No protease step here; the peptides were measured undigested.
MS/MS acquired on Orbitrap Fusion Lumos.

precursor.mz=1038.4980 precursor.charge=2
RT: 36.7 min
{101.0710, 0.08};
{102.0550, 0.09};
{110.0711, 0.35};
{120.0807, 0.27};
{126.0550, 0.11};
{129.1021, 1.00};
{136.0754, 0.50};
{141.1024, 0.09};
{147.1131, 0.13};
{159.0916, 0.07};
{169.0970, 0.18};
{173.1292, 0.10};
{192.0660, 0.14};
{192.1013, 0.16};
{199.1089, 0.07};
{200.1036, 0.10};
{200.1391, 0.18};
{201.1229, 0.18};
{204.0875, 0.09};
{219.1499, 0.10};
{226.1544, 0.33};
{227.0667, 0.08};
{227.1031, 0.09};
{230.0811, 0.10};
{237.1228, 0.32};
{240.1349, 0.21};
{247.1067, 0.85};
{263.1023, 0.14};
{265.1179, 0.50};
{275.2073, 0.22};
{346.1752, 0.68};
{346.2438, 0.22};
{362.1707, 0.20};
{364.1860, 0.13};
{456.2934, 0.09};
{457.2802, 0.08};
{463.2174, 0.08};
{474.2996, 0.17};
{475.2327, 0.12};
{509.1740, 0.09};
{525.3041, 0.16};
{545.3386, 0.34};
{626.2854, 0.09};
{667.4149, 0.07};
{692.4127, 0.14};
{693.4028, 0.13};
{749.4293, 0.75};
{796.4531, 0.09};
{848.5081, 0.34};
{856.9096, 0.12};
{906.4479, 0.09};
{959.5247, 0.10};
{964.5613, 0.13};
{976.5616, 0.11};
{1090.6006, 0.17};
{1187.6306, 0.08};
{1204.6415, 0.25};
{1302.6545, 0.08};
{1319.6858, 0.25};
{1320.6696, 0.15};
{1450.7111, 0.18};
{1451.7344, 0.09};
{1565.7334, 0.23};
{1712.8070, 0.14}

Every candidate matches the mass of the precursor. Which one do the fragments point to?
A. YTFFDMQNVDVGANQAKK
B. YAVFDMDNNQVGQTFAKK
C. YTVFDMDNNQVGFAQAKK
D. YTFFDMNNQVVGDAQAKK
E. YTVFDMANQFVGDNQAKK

The peptide is YTVFDMDNNQVGFAQAKK (C). Ion types: b and y; matched: 6 for A, 3 for B, 20 for C, 7 for D and 13 for E.

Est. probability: 99%
Marked peaks: Q immonium at 101.0710, F immonium at 120.0807, y(1)-H2O at 129.1021, Y immonium at 136.0754, y(1) at 147.1131, int(TV-CO) at 173.1292, int(AQ) at 200.1036, int(AK) at 200.1391, int(TV) at 201.1229, a(2) at 237.1228, b(2)-H2O at 247.1067, int(FD) at 263.1023, b(2) at 265.1179, y(2) at 275.2073, b(3)-H2O at 346.1752, y(3) at 346.2438, int(VFD) at 362.1707, b(3) at 364.1860, y(4)-H2O at 456.2934, y(4)-NH3 at 457.2802, int(TVFD) at 463.2174, y(4) at 474.2996, int(FDMD) at 509.1740, y(5) at 545.3386, b(5) at 626.2854, y(6) at 692.4127, y(7) at 749.4293, y(8) at 848.5081, y(15)^2+ at 856.9096, y(16)^2+ at 906.4479, y(9)-NH3 at 959.5247, y(9) at 976.5616, y(10) at 1090.6006, y(11)-NH3 at 1187.6306, y(11) at 1204.6415, y(12)-NH3 at 1302.6545, y(12) at 1319.6858, y(13) at 1450.7111, y(14) at 1565.7334, y(15) at 1712.8070